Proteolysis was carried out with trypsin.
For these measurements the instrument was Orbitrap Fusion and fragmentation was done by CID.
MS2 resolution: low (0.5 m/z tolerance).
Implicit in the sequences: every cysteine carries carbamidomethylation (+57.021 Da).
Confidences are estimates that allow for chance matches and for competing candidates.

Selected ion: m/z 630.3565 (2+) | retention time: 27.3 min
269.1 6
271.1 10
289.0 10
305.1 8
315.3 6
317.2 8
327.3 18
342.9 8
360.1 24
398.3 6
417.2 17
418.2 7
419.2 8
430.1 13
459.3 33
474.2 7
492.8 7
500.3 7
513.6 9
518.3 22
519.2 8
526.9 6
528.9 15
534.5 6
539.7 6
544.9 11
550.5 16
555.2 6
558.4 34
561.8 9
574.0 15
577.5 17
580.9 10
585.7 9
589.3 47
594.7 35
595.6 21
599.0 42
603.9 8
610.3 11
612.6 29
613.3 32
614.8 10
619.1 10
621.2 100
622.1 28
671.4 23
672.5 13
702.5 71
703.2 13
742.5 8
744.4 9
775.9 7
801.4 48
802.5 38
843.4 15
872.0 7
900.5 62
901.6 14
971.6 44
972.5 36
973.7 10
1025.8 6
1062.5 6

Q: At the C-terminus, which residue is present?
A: Residue: arginine (R).

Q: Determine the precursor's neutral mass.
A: Taking the proton mass 1.00728 off the m/z and then multiplying by 2 gives 1258.698 Da.

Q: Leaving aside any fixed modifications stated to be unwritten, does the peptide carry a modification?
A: No modification to report.

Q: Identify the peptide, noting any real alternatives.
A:
- CKAVVLATGGAGR | 99%

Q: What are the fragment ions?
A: 621.2 (precursor-H2O^2+) | 702.5 (y8) | 900.5 (y10) | 801.4 (y9) | 589.3 (y7) | 971.6 (y11) | 558.4 (b5) | 459.3 (b4) | 360.1 (y4 or b3) | 671.4 (b6) | 518.3 (y6) | 417.2 (y5) | 550.5 (y12^2+) | 843.4 (b8) | 901.6 (y10 M+1) | 672.5 (b6 M+1) | 271.1 (b2-H2O) | 519.2 (y6 M+1) | 742.5 (b7) | 500.3 (y6-H2O)

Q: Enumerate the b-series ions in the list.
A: b4, b5, b6, b7 and b8.